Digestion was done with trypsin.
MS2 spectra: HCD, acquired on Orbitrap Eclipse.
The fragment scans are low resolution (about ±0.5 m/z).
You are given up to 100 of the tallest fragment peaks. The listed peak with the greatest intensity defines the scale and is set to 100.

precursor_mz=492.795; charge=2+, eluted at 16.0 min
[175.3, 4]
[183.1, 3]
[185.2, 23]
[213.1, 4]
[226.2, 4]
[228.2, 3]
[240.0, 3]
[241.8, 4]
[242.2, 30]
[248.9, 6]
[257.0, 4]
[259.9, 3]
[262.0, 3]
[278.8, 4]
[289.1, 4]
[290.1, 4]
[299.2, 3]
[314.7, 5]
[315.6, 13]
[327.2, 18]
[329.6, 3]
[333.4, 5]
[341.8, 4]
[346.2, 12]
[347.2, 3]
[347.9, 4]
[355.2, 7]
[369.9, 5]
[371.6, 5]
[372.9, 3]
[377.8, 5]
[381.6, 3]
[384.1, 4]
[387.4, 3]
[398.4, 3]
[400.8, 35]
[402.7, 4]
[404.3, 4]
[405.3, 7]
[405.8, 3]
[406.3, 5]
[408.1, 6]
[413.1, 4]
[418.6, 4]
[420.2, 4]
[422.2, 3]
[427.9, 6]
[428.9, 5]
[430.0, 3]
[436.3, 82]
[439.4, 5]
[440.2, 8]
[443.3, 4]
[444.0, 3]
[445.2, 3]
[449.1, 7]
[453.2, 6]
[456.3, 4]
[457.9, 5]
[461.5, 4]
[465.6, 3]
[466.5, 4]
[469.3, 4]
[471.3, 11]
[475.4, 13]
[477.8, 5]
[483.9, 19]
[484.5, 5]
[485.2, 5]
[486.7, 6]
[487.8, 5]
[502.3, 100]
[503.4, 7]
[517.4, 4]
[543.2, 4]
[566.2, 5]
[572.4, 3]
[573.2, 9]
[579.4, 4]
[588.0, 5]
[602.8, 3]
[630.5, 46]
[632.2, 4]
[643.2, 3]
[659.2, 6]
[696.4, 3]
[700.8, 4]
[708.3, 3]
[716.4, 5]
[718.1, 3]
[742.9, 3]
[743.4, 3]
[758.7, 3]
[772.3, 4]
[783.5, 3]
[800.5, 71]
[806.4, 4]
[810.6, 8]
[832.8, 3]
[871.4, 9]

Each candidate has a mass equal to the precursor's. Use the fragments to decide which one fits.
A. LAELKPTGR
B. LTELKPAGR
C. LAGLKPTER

C.

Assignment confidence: 0.99
Matched peaks: 502.3 y4, 436.3 y8 2+, 800.5 y7, 630.5 y5, 400.8 y7 2+, 242.2 b3, 185.2 b2, 483.9 p-H2O 2+, 327.2 a4, 315.6 y5 2+, 871.4 y8, 810.6 b8, 503.4 y4 isotope, 355.2 b4, 405.3 y3, 175.3 y1, 783.5 y7-NH3